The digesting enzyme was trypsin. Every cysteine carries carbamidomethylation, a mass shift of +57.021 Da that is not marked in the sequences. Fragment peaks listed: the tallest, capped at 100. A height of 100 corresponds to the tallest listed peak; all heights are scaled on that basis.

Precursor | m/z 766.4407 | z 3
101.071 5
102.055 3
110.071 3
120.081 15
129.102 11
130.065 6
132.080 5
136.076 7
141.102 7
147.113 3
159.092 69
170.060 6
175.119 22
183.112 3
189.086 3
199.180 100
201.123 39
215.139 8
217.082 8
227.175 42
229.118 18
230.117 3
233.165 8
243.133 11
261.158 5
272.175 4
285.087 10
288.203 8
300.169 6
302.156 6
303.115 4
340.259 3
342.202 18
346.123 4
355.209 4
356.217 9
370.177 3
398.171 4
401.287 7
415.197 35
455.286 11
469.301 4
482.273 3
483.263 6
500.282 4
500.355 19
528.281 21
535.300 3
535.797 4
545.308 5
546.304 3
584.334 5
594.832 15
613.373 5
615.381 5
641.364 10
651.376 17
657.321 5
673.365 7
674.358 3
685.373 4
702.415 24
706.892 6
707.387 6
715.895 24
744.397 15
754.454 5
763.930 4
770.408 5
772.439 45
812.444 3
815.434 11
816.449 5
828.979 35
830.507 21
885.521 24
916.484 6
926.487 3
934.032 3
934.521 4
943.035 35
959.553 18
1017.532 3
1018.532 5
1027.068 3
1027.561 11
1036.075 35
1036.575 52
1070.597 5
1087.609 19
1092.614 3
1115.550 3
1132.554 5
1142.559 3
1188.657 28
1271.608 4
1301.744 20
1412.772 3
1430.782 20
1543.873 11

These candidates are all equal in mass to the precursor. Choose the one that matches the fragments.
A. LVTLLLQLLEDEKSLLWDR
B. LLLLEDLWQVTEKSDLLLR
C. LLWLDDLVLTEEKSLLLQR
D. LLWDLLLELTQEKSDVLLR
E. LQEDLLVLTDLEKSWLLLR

Select D (LLWDLLLELTQEKSDVLLR).

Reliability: 0.99
Peak assignments:
- 175.119: y1
- 288.203: y2
- 401.287: y3
- 500.355: y4
- 615.381: y5
- 702.415: y6
- 830.507: y7
- 959.553: y8
- 1087.609: y9
- 1188.657: y10
- 594.832: y10^2+
- 1301.744: y11
- 651.376: y11^2+
- 1430.782: y12
- 715.895: y12^2+
- 1543.873: y13
- 772.439: y13^2+
- 828.979: y14^2+
- 885.521: y15^2+
- 943.035: y16^2+
- 1036.075: y17^2+
- 1092.614: y18^2+
- 227.175: b2
- 528.281: b4
- 641.364: b5
- 754.454: b6
- 535.300: y9-18^2+
- 535.797: y9-17^2+
- 1412.772: y12-18
- 706.892: y12-18^2+
- 707.387: y12-17^2+
- 763.930: y13-17^2+
- 934.032: y16-18^2+
- 934.521: y16-17^2+
- 1027.068: y17-18^2+
- 1027.561: y17-17^2+
- 199.180: a2
- 613.373: a5
- 201.123: int. DL-28
- 215.139: int. LT
- 229.118: int. DL
- 243.133: int. LE
- 272.175: int. LW-28
- 300.169: int. LW
- 340.259: int. LLL
- 342.202: int. DLL
- 356.217: int. LLE
- 415.197: int. LWD
- 455.286: int. DLLL
- 469.301: int. LLLE
- 101.071: imm(Q)
- 102.055: imm(E)
- 159.092: imm(W)
- 1036.575: y17^2+ 13C